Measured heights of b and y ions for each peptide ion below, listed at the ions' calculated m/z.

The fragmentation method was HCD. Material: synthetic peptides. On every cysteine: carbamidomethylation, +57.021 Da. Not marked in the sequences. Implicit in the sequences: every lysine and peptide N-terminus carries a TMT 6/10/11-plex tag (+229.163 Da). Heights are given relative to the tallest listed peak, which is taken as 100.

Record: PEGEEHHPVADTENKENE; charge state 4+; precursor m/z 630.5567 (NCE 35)
(148.060,29) "y_1"
(262.103,21) "y_2"
(391.146,4) "y_3"
(414.542,7) "b_9^3"
(438.221,6) "b_10^3"
(454.719,19) "b_6^2"
(456.266,9) "b_2"
(476.563,30) "b_11^3"
(510.246,21) "b_12^3"
(523.249,100) "b_7^2"
(537.932,7) "y_12^3"
(571.775,17) "b_8^2"
(591.274,4) "b_14^3"
(621.309,45) "b_9^2"
(642.330,16) "b_4"
(656.828,29) "b_10^2"
(710.360,53) "b_15^3"
(714.341,90) "b_11^2"
(748.404,17) "y_4"
(753.375,48) "b_16^3"
(764.865,23) "b_12^2"
(771.372,34) "b_5"
(791.389,8) "b_17^3"
(829.386,34) "b_13^2"
(862.447,20) "y_5"
(886.408,4) "b_14^2"
(908.431,81) "b_6"
(1045.490,34) "b_7"

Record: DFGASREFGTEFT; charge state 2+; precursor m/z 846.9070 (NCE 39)
(120.066,8) "y_1"
(267.134,18) "y_2"
(345.197,100) "b_1"
(432.232,16) "b_6^2"
(492.266,16) "b_2"
(496.754,10) "b_7^2"
(549.287,25) "b_3"
(570.288,4) "b_8^2"
(598.799,5) "b_9^2"
(620.324,41) "b_4"
(649.322,22) "b_10^2"
(707.356,15) "b_5"
(713.844,33) "b_11^2"
(787.378,8) "b_12^2"
(863.457,1) "b_6"
(986.458,2) "y_8"
(1073.490,3) "y_9"
(1144.527,2) "y_10"
(1201.548,8) "y_11"
(1348.617,26) "y_12"
(1426.680,2) "b_11"

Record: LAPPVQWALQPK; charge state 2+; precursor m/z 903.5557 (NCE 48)
(343.254,100) "b_1"
(376.276,25) "y_1"
(414.291,59) "b_2"
(473.328,64) "y_2"
(511.344,7) "b_3"
(601.387,2) "y_3"
(707.465,5) "b_5"
(714.471,2) "y_4"
(785.508,2) "y_5"
(835.524,5) "b_6"

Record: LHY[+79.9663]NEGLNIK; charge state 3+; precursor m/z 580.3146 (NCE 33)
(240.660,3) "b_2^2"
(302.205,1) "y_3^2"
(343.254,3) "b_1"
(362.175,7) "b_3^2"
(376.276,55) "y_1"
(419.197,30) "b_4^2"
(480.313,14) "b_2"
(483.718,39) "b_5^2"
(489.360,30) "y_2"
(512.229,100) "b_6^2"
(568.771,14) "b_7^2"
(603.403,55) "y_3"
(625.792,17) "b_8^2"
(682.334,3) "b_9^2"
(716.487,7) "y_4"
(723.343,4) "b_3"
(773.508,12) "y_5"
(837.386,3) "b_4"
(902.551,2) "y_6"
(966.428,3) "b_5"
(1023.450,7) "b_6"
(1136.534,3) "b_7"

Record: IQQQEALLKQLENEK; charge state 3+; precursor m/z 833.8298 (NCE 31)
(343.254,100) "b_1"
(376.276,33) "y_1"
(471.313,22) "b_2"
(599.371,11) "b_3"
(619.361,22) "y_3"
(673.906,22) "y_7^2"
(730.448,22) "y_8^2"
(748.404,22) "y_4"
(755.971,44) "b_9^2"
(786.990,11) "y_9^2"
(820.001,33) "b_10^2"
(822.508,22) "y_10^2"
(856.473,11) "b_5"
(861.488,22) "y_5"
(876.543,33) "b_11^2"
(887.030,11) "y_11^2"
(927.510,11) "b_6"
(941.064,33) "b_12^2"
(951.059,11) "y_12^2"
(989.547,22) "y_6"
(1015.088,22) "y_13^2"
(1040.594,11) "b_7"
(1062.607,22) "b_14^2"
(1079.118,44) "y_14^2"

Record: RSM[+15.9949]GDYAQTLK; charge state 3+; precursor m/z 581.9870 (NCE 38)
(193.639,3) "b_1^2"
(237.155,5) "b_2^2"
(245.184,5) "y_2^2"
(295.707,2) "y_3^2"
(310.673,2) "b_3^2"
(359.737,2) "y_4^2"
(376.276,100) "y_1"
(386.271,3) "b_1"
(396.697,83) "b_5^2"
(478.229,16) "b_6^2"
(489.360,75) "y_2"
(513.747,16) "b_7^2"
(577.777,25) "b_8^2"
(590.407,94) "y_3"
(628.301,6) "b_9^2"
(718.466,27) "y_4"
(789.503,11) "y_5"
(792.387,5) "b_5"
(952.567,17) "y_6"
(955.451,2) "b_6"
(1026.488,5) "b_7"
(1124.615,2) "y_8"

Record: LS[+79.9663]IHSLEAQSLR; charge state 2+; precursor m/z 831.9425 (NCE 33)
(175.119,57) "y_1"
(288.203,9) "y_2"
(343.254,100) "b_1"
(375.235,12) "y_3"
(503.294,8) "y_4"
(510.253,14) "b_2"
(520.778,5) "y_9^2"
(545.281,7) "b_7^2"
(574.331,49) "y_5"
(580.799,5) "b_8^2"
(623.337,3) "b_3"
(644.829,6) "b_9^2"
(660.819,2) "y_11^2"
(688.345,6) "b_10^2"
(703.373,14) "y_6"
(760.396,11) "b_4"
(816.457,16) "y_7"
(903.489,28) "y_8"
(1040.548,40) "y_9"
(1089.554,4) "b_7"
(1153.632,21) "y_10"
(1320.631,2) "y_11"

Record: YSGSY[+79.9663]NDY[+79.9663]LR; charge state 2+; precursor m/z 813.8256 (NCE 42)
(175.119,100) "y_1"
(288.203,18) "y_2"
(393.234,51) "b_1"
(480.266,23) "b_2"
(531.233,62) "y_3"
(537.287,17) "b_3"
(624.319,26) "b_4"
(646.260,9) "y_4"
(760.303,6) "y_5"
(867.349,7) "b_5"
(981.392,7) "b_6"
(1096.419,21) "b_7"
(1147.386,3) "y_8"
(1234.418,4) "y_9"

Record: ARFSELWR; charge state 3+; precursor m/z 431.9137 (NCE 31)
(175.119,100) "y_1"
(229.158,57) "b_2^2"
(237.645,6) "y_3^2"
(301.207,11) "b_1"
(302.692,8) "b_3^2"
(345.682,1) "y_5^2"
(346.208,7) "b_4^2"
(361.198,47) "y_2"
(410.729,96) "b_5^2"
(419.216,1) "y_6^2"
(467.271,68) "b_6^2"
(474.282,63) "y_3"
(497.267,2) "y_7^2"
(560.311,33) "b_7^2"
(603.325,30) "y_4"
(690.357,30) "y_5"
(820.451,11) "b_5"
(837.425,17) "y_6"
(933.536,15) "b_6"